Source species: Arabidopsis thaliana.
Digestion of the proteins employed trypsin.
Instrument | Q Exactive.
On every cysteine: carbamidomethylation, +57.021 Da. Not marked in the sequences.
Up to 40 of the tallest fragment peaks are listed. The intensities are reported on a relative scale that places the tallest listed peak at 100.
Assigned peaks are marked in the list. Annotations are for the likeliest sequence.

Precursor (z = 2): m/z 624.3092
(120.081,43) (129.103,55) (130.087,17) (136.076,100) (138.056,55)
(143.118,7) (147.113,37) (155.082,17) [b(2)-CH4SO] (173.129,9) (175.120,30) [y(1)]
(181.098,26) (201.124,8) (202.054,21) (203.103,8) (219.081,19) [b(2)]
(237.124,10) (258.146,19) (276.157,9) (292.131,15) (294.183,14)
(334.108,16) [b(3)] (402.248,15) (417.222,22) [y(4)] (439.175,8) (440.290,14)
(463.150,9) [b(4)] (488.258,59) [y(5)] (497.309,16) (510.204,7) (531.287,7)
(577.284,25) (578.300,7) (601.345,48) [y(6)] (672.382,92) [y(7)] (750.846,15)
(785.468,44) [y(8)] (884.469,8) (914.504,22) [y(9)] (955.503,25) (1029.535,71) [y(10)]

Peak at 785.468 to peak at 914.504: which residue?
Observed 129.036, residue mass 129.043, matched to glutamate (E).

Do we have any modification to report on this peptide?
Yes, the peptide is modified: oxidation on M2.

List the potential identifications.
AM(ox)DELAIAGNAR (0.99)